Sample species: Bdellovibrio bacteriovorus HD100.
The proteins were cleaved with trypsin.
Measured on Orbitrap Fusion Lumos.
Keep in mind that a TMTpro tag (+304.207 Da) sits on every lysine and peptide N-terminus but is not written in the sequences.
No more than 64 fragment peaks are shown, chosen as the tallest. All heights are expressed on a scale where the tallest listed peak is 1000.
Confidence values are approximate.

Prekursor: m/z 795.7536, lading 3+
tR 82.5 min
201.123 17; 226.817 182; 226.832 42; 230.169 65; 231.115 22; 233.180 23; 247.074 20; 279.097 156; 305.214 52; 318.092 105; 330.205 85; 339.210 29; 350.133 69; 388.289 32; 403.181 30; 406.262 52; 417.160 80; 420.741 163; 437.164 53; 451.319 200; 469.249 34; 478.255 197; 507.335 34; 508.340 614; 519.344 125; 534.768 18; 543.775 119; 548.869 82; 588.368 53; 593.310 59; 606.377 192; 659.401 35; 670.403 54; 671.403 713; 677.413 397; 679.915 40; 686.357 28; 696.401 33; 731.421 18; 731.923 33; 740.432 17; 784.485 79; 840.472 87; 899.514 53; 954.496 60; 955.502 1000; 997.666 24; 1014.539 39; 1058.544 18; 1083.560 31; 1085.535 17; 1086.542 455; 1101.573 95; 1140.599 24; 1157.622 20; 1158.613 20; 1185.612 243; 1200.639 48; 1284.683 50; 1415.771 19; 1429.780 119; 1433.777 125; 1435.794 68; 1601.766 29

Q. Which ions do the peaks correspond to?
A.
b6: 955.50
y3: 671.40
y2: 508.34
b7: 1086.54
b4: 677.41
b8: 1185.61
y1: 451.32
b3: 606.38
int YD: 279.10
b2: 519.34
int SDD: 318.09
y7: 1101.57
b5: 840.47
int VSDD: 417.16
y4: 784.49
int AYD: 350.13
int SAYD: 437.16
y5: 899.51
b3-H2O: 588.37
whole tag: 305.21
b1: 406.26
b9: 1284.68
y8: 1200.64
y6: 1014.54
b4-H2O: 659.40
y7-H2O: 1083.56
b12: 1601.77
int MV: 231.12
int DM: 247.07
a8: 1157.62
a7: 1058.54
int IS: 201.12

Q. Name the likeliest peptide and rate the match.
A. TISAYDMVVSDDIYGK (99%)

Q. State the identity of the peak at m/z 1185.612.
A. For m/z 1185.612, the assignment is b8: the first 8 residues (TISAYDMV), charge 1+.

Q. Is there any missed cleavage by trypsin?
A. None present.

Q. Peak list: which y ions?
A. y1, y2, y3, y4, y5, y6, y7 and y8.

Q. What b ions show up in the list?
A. b1, b2, b3, b4, b5, b6, b7, b8, b9 and b12.